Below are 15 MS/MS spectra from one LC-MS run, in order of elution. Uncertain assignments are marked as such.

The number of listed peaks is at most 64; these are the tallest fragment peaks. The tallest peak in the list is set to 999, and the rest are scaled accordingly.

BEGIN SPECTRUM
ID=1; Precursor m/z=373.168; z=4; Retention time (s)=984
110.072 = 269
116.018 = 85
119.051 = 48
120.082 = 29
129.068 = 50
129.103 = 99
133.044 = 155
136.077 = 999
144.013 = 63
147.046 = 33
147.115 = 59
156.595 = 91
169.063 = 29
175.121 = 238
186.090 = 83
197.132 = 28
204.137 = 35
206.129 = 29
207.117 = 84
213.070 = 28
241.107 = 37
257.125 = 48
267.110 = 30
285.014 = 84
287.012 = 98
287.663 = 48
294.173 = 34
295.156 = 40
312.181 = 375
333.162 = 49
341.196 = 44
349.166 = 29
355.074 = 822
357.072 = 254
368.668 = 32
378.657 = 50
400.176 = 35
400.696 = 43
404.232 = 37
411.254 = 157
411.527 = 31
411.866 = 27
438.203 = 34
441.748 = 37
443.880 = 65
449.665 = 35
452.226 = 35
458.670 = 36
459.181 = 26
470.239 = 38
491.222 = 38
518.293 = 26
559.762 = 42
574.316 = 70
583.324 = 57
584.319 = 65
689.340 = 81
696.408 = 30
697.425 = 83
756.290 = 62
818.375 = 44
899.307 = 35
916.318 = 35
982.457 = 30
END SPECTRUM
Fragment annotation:
ion	m/z
y1	175.121
y2	312.181
y2(2+)	156.595
y3	411.254
y3(2+)	206.129
y4	574.316
y4(2+)	287.663
y5	689.340
y6	818.375
y7(2+)	491.222
y8(2+)	559.762
y9(3+)	411.527
y10(3+)	443.880
b7	916.318
b7(2+)	458.670
y2-NH3	295.156
y6-H2O(2+)	400.696
b7-NH3	899.307
b7-H2O(2+)	449.665
a1	133.044
precursor-H2O(4+)	368.668
PNH internal	349.166
imm H	110.072
imm Y	136.077
Ranked matches:
1. C[+57.0215]PNHYEDYVHR: 99%

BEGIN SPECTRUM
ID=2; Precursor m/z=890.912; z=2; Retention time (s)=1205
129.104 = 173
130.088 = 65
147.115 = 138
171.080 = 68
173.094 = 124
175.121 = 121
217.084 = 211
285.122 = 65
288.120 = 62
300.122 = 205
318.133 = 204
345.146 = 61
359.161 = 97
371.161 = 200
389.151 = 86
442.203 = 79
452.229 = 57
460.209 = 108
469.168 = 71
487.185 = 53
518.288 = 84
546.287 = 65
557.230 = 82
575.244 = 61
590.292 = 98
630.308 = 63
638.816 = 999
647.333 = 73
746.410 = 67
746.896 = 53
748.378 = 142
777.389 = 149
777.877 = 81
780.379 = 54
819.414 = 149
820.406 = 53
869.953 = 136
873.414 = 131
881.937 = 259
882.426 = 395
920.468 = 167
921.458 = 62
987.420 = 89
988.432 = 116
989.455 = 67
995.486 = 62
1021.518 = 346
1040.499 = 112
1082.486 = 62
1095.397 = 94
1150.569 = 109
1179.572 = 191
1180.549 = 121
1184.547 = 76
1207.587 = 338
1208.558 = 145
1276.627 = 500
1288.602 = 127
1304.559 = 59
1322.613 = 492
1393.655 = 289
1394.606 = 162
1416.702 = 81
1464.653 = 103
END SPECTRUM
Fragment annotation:
ion	m/z
y1	175.121
y4	546.287
y6	780.379
y8	995.486
y10	1179.572
y10(2+)	590.292
y11	1276.627
y11(2+)	638.816
y11-NH3(2+)	630.308
b4-H2O	285.122
b6-H2O	487.185
b14-H2O	1304.559
SDP internal	300.122
Ranked matches:
1. GGSTSDPPSSQSFSFHR: 90%

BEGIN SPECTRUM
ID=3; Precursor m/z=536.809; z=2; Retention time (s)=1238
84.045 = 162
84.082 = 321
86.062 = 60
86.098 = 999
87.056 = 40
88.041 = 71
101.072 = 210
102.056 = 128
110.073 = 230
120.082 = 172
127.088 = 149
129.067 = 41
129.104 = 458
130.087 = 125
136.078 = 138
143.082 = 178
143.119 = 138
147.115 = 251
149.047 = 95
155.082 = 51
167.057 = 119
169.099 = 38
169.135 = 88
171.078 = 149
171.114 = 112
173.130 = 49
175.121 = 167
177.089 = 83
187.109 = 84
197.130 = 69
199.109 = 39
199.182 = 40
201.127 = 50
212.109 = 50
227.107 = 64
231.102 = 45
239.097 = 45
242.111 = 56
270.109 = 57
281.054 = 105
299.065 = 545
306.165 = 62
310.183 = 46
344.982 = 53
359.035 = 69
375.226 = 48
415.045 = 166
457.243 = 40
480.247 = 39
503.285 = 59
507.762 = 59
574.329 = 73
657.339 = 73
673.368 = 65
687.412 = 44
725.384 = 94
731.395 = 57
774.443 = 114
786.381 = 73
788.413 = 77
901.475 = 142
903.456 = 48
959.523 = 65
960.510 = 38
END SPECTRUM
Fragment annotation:
ion	m/z
y1	147.115
y3	375.226
y4	503.285
y5	574.329
y6	687.412
y7	774.443
y9	959.523
b2	171.114
y1-H2O	129.104
y1-NH3	130.087
a2	143.119
imm E-H2O	84.045
imm K-NH3	84.082
imm L/I	86.098
imm Q	101.072
imm E	102.056
Ranked matches:
1. LGQSLAQEVK: 90%

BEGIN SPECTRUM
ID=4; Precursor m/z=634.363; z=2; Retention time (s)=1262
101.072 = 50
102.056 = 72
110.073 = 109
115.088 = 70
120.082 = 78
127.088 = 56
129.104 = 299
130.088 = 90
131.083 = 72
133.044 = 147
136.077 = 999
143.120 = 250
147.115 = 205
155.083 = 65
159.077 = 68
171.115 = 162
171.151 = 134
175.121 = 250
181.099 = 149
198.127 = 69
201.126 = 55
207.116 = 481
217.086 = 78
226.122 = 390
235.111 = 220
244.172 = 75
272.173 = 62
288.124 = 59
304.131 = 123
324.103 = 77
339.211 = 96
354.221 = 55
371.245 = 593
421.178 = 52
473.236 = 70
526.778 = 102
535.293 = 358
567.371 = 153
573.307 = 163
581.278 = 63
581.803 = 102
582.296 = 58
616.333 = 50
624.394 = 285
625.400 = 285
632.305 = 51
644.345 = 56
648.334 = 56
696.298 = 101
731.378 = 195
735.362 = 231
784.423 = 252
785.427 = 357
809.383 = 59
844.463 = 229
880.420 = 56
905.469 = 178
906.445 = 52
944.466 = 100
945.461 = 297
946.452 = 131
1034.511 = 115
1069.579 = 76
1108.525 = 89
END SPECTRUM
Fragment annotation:
ion	m/z
y1	147.115
y5	573.307
y6	644.345
y7	731.378
y8	844.463
y10	1069.579
y10(2+)	535.293
y1-H2O	129.104
y1-NH3	130.088
y10-NH3(2+)	526.778
a2	171.151
imm Q	101.072
Ranked matches:
1. VVPQISAPQSNK: 99%

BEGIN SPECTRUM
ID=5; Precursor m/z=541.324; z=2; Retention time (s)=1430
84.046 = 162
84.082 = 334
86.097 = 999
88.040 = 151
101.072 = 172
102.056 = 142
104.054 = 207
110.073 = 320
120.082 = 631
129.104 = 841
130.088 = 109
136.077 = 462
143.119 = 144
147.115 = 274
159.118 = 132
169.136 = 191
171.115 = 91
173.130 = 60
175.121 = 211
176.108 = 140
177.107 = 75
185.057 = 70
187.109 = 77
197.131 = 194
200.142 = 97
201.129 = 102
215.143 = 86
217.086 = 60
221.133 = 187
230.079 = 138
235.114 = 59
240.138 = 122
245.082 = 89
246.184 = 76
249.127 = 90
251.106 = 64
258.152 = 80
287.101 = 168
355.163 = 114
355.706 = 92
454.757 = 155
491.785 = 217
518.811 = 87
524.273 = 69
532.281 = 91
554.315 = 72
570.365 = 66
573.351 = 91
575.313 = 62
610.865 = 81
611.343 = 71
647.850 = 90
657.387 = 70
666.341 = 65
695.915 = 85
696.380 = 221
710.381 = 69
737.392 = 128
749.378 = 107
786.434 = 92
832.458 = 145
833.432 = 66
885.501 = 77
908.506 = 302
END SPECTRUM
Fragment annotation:
ion	m/z
y2	246.184
y5	570.365
y6	657.387
y7	786.434
y8	885.501
y9(2+)	491.785
b2	197.131
a2	169.136
imm E-H2O	84.046
imm K-NH3	84.082
imm Q	101.072
imm E	102.056
Ranked matches:
1. VPVESPVQKV: 90%

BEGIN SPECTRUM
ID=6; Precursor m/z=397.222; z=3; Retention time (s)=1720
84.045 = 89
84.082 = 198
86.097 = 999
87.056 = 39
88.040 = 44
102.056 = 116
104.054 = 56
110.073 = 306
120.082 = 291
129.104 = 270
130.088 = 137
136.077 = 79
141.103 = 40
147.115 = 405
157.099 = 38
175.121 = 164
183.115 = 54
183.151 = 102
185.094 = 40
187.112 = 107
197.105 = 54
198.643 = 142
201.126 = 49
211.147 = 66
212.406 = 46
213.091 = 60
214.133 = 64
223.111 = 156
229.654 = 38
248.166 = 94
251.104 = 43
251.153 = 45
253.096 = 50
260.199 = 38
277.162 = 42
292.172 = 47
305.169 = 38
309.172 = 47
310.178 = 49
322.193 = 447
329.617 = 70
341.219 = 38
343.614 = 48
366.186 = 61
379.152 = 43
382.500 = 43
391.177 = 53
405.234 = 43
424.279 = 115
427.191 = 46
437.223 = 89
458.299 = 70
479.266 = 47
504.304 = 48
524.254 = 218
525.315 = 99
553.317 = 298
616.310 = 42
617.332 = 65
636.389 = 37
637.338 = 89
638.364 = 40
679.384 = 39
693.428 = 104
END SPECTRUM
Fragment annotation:
ion	m/z
y1	175.121
y2	322.193
y3	437.223
y4	524.254
y5	637.338
b2	214.133
b4	424.279
b5	553.317
b5(2+)	277.162
y2-NH3	305.169
b2-NH3	197.105
imm E-H2O	84.045
imm L/I	86.097
imm D	88.040
imm E	102.056
imm F	120.082
Ranked matches:
1. GRPLELSDFR: 99%

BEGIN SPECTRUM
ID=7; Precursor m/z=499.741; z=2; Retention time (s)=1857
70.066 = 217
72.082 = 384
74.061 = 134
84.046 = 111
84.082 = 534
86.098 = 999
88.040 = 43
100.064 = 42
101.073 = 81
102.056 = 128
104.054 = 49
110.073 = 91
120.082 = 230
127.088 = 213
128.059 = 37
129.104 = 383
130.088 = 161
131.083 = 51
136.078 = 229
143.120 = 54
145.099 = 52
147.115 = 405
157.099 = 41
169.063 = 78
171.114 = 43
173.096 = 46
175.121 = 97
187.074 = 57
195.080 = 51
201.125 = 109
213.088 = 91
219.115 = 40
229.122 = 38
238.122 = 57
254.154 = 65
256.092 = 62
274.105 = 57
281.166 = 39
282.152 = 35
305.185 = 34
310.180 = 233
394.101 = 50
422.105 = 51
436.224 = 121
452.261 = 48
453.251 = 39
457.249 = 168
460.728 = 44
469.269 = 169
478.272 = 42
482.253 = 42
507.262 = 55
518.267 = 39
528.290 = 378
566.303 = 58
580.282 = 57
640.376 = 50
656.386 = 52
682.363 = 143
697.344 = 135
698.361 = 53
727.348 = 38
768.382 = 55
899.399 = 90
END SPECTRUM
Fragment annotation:
ion	m/z
y1	175.121
y4	580.282
y5	727.348
y7	899.399
b2	157.099
a2	129.104
imm V	72.082
imm E-H2O	84.046
imm D	88.040
imm E	102.056
imm F	120.082
Ranked matches:
1. VGDFFEER: 70%

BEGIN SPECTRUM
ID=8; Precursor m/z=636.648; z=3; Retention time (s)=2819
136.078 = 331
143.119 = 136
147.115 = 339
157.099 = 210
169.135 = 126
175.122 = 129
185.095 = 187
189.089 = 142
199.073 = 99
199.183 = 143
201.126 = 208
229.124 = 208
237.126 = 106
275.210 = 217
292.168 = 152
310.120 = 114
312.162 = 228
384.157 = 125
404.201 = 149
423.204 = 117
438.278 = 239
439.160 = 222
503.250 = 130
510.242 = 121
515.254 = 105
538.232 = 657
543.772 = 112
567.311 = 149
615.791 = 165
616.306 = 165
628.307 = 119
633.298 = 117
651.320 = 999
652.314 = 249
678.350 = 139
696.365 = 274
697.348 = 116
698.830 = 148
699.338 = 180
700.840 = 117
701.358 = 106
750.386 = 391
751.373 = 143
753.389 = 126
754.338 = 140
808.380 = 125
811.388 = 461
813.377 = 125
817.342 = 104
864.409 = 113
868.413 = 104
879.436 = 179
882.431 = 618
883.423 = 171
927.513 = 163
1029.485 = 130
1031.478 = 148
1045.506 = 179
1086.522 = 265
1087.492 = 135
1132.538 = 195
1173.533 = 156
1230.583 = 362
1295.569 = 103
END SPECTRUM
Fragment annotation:
ion	m/z
y1	147.115
y5	503.250
y7	753.389
y8	868.413
y9	1031.478
y10	1132.538
y11	1295.569
y12(2+)	698.830
b2	185.095
a2	157.099
imm Y	136.078
y12(2+) 13C	699.338
Ranked matches:
1. SPVDLTYTYDHLGDSPK: 95%

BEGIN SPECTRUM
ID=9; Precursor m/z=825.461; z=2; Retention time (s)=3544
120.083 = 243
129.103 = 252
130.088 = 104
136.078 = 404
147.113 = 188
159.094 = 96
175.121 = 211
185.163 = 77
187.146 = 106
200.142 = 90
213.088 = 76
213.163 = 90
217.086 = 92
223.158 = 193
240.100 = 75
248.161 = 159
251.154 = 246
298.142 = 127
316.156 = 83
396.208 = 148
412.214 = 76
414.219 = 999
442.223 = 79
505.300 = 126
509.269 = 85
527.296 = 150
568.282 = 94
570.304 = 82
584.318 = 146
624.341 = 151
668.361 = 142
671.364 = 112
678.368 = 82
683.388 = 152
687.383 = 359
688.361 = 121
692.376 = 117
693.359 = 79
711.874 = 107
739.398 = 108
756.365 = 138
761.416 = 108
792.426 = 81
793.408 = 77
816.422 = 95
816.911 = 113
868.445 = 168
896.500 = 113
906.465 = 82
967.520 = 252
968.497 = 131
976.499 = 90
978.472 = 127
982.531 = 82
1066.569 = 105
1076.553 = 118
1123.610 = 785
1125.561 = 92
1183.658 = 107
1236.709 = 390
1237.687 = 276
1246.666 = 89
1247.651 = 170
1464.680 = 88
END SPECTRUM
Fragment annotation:
ion	m/z
y1	147.113
y2	248.161
y5	505.300
y6	668.361
y7	739.398
y8	868.445
y9	967.520
y10	1066.569
y11	1123.610
y13(2+)	687.383
b3	414.219
b4	527.296
b5	584.318
b6	683.388
b9	982.531
y1-H2O	129.103
y1-NH3	130.088
y13-H2O(2+)	678.368
b3-H2O	396.208
imm Y	136.078
Ranked matches:
1. LYHLGVVEAYSGLTK: 99%

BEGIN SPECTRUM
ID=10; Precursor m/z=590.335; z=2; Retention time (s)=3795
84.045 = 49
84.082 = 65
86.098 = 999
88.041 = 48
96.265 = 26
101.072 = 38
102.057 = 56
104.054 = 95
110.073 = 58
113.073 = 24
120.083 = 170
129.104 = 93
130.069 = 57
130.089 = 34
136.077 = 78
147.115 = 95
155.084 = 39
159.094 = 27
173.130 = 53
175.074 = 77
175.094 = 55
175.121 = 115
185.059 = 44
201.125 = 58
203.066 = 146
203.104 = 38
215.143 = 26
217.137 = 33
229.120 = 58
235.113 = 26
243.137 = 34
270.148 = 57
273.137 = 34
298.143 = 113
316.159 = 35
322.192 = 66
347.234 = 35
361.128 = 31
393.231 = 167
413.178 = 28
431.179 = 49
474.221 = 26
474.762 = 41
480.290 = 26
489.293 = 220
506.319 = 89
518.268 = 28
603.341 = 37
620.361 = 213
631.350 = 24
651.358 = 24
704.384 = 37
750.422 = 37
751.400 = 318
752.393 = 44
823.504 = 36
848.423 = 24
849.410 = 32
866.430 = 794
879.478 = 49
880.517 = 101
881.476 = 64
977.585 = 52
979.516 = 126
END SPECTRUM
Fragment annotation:
ion	m/z
y1	147.115
y3	347.234
y7	823.504
y8	880.517
y9	977.585
y9(2+)	489.293
y1-H2O	129.104
y1-NH3	130.089
y9-H2O(2+)	480.290
a2	175.094
PGSYL internal	518.268
PGSYLI internal	631.350
imm K-NH3	84.082
imm L/I	86.098
imm M	104.054
imm Y	136.077
Ranked matches:
1. MAPGSYLISIK: 75%

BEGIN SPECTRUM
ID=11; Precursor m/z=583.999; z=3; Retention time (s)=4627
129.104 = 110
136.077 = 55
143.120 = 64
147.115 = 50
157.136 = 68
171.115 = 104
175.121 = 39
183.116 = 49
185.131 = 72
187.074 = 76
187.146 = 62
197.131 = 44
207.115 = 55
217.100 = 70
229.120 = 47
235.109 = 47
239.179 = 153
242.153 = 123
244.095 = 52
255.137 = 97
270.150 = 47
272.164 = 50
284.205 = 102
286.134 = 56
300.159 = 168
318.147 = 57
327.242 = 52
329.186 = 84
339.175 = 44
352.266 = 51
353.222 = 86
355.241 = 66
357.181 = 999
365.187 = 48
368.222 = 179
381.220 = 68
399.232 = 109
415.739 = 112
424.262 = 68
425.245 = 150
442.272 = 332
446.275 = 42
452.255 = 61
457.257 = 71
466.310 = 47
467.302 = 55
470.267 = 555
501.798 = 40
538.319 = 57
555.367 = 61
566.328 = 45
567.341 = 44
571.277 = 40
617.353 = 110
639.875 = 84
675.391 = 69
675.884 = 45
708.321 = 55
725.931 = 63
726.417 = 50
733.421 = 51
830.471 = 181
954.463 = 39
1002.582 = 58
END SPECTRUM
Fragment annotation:
ion	m/z
y1	175.121
y5	617.353
y9	1002.582
y9(2+)	501.798
y11(2+)	639.875
y12(2+)	675.391
b2	187.074
b3	300.159
a3	272.164
imm Y	136.077
Ranked matches:
1. EGITALYSGLKPTMIR: 75%

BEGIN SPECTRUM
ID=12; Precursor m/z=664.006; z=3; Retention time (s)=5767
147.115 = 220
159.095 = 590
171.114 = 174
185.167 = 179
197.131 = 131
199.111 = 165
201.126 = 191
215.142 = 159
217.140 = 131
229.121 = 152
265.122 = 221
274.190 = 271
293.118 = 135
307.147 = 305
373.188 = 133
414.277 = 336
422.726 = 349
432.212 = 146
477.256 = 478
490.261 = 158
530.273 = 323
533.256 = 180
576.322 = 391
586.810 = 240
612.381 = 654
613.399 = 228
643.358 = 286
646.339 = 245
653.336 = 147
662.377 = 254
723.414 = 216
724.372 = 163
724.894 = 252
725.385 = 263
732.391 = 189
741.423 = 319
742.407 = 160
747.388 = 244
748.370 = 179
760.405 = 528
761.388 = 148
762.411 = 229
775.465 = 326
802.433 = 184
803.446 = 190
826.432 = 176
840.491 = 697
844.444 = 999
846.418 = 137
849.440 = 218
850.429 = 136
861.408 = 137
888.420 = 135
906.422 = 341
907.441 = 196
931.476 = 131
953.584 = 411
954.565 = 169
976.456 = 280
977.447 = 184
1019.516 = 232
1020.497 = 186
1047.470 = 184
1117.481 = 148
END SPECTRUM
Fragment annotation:
ion	m/z
y3	432.212
y4	533.256
y5	646.339
y6	747.388
y7	844.444
y7(2+)	422.726
b8	976.456
y7-H2O	826.432
imm W	159.095
Ranked matches:
1. IPWTYAEDAVPTLTPC[+57.0215]R: 90%

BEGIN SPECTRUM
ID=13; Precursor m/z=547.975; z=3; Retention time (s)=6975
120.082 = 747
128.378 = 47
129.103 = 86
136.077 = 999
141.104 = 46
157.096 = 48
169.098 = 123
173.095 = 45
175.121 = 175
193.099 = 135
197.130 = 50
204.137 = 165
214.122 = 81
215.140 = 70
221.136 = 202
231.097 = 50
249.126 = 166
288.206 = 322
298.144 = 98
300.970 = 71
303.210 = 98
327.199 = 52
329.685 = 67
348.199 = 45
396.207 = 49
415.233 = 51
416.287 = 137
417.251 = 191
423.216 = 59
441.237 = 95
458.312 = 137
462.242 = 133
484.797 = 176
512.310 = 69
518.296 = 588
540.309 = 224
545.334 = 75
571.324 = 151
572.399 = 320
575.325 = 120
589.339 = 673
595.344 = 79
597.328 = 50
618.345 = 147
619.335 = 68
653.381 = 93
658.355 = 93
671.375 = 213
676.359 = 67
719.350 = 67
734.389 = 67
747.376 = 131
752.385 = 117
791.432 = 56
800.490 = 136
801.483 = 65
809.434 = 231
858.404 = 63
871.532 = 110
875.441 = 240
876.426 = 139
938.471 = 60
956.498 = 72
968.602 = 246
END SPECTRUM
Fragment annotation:
ion	m/z
y1	175.121
y2	288.206
y4	458.312
y5	618.345
y6	747.376
y7	876.426
b5	540.309
b6	653.381
y7-H2O	858.404
a5	512.310
Ranked matches:
1. LPDTLLLEEC[+57.0215]GLLR: 90%

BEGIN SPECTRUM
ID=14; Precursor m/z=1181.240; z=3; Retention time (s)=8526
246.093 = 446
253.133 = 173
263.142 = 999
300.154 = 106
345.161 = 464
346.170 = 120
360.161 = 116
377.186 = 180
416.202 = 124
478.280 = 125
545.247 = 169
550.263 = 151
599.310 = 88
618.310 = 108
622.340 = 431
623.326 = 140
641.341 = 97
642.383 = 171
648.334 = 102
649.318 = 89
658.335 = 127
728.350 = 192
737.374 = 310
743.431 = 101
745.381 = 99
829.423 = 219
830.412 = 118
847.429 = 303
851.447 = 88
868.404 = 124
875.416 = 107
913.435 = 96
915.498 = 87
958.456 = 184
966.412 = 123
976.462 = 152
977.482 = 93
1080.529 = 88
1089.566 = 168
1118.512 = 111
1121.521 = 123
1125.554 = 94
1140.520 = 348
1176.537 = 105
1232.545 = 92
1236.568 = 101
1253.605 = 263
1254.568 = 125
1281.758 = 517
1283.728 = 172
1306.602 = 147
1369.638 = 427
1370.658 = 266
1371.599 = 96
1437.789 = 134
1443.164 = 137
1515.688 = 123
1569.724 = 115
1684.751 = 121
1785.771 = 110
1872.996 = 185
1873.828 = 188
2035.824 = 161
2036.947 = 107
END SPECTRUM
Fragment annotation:
ion	m/z
y2	253.133
y4	478.280
y6	622.340
y7	737.374
y8	868.404
y11	1140.520
y13	1369.638
y15	1569.724
y16	1684.751
y21(2+)	1118.512
y23(2+)	1232.545
b2	246.093
b3	345.161
b4	416.202
b5	545.247
b6	658.335
b9-H2O	913.435
Ranked matches:
1. NMVAELSSVFLDSLYSTDTVTQGSQMN[+0.9840]GSPKPH: 90%

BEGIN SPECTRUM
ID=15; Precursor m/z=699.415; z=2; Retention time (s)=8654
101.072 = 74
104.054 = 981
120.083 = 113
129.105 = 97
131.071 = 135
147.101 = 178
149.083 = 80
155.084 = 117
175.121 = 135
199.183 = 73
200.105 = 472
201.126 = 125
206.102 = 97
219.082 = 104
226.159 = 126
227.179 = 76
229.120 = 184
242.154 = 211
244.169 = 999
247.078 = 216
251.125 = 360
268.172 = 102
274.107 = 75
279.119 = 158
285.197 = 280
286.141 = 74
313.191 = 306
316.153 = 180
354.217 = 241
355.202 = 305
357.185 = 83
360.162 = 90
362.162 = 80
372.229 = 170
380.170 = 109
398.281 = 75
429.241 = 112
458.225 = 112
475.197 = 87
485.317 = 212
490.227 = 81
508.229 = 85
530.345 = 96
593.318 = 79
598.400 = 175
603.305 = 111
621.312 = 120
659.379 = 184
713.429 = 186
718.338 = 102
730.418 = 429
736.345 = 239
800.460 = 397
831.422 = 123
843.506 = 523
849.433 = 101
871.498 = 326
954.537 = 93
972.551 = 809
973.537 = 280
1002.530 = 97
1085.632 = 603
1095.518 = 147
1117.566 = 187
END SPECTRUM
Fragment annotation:
ion	m/z
y1	175.121
y5	659.379
y6	730.418
y7	843.506
y8	972.551
y9	1085.632
b3	200.105
b4	313.191
y8-H2O	954.537
a2	101.072
a4	285.197
GAL internal	242.154
Ranked matches:
1. AGALLELAEELLR: 99%

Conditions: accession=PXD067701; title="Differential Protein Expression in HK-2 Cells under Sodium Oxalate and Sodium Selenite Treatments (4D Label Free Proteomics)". Organism(s): Homo sapiens. Sample details: strain: HK-2; material: cells; treatment: sodium oxalate. The enzyme used for digestion was trypsin. The peptide ions were fragmented by HCD; the mass spectrometer was Q Exactive.